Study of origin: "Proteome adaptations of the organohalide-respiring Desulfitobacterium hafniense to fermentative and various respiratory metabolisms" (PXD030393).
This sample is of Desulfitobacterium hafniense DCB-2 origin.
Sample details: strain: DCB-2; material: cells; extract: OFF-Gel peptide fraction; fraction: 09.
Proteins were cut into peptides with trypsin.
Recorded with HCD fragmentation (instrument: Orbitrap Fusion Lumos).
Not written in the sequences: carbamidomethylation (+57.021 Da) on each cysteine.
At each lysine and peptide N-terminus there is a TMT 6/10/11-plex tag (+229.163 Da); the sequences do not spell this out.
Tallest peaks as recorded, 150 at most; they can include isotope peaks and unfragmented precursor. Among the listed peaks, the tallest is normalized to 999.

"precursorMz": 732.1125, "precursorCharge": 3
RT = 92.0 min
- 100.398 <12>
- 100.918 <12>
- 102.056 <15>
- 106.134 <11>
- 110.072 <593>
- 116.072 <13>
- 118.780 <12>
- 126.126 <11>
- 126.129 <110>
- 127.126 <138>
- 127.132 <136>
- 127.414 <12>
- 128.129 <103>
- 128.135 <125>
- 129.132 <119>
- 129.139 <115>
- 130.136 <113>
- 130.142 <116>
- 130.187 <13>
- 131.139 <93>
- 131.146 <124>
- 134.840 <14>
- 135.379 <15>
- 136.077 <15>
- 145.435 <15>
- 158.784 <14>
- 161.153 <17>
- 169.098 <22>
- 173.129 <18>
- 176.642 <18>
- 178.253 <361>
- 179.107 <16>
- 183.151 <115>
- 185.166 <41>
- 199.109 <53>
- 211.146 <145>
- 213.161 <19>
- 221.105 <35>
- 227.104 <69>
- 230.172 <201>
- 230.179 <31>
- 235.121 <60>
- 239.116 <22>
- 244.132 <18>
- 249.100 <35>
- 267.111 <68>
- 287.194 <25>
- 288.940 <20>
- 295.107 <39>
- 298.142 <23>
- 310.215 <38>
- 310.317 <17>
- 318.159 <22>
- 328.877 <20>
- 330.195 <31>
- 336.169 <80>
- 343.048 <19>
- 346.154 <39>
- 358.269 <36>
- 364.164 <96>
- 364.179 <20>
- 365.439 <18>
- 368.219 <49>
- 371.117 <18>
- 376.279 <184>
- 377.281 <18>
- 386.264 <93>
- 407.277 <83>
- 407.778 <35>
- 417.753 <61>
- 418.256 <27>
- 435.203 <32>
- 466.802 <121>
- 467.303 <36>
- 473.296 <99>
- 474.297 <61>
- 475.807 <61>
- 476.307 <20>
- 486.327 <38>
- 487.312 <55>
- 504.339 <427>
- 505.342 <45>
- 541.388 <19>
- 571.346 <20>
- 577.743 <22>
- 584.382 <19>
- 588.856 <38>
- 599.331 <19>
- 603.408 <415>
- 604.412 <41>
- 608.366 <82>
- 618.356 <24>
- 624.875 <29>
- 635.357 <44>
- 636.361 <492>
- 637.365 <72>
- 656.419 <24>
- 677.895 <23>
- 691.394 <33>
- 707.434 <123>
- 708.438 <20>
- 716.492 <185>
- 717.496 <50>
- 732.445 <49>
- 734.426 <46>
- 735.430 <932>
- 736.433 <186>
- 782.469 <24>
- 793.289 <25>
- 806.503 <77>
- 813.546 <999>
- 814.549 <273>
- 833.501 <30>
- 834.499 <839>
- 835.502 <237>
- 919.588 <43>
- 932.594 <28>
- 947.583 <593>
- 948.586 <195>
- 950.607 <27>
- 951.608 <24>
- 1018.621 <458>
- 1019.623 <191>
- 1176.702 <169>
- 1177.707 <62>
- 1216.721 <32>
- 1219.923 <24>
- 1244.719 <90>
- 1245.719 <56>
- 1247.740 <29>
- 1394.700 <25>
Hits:
1. GVSYVVLAPEHPLVQK (99%)
Formula: C97[13C]8H170N22[15N]2O26 | Mass error: +10.4 ppm | Cleavages seen: 14 of 15 | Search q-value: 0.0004 | From protein: Leucine--tRNA ligase (leuS, B8FUR3) | Measured neutral mass: 2193.316 Da | Cleavage: one end was not made by the enzyme
Peak labels: 102.056 imm(E), 110.072 imm(H), 126.126 reporter, 126.129 reporter, 127.126 reporter, 127.132 reporter, 128.129 reporter, 128.135 reporter, 129.132 reporter, 129.139 reporter, 130.136 reporter, 130.142 reporter, 131.139 reporter, 131.146 reporter, 136.077 imm(Y), 169.098 int(AP), 183.151 int(PL-CO), 185.166 int(VL-CO), 199.109 int(PE-CO), 211.146 int(PL), 213.161 int(VL), 227.104 int(PE), 230.172 tag ion, 235.121 int(HP), 239.116 int(EH-CO), 249.100 int(EH-H2O), 267.111 int(EH), 287.194 b1+, 298.142 int(APE), 310.215 int(PLV), 346.154 int(PEH-H2O), 358.269 a2+, 364.164 int(PEH), 376.279 y1+, 377.281 y1+ 13C, 386.264 b2+, 407.277 y5++, 407.778 y5++ 13C, 435.203 int(APEH), 473.296 b3+, 474.297 b3+ 13C, 475.807 y6++, 476.307 y6++ 13C, 486.327 y2-H2O+, 487.312 y2-NH3+, 504.339 y2+, 505.342 y2+ 13C, 588.856 y8++, 603.408 y3+, 604.412 y3+ 13C, 608.366 a4+, 618.356 b4-H2O+, 636.361 b4+, 637.365 b4+ 13C, 691.394 b11++, 707.434 a5+, 708.438 a5+ 13C, 716.492 y4+, 717.496 y4+ 13C, 735.430 b5+, 736.433 b5+ 13C, 806.503 a6+, 813.546 y5+, 814.549 y5+ 13C, 834.499 b6+, 835.502 b6+ 13C, 919.588 a7+, 947.583 b7+, 948.586 b7+ 13C, 950.607 y6+, 951.608 y6+ 13C, 1018.621 b8+, 1019.623 b8+ 13C, 1176.702 y8+, 1177.707 y8+ 13C, 1216.721 a10+, 1244.719 b10+, 1245.719 b10+ 13C, 1247.740 y9+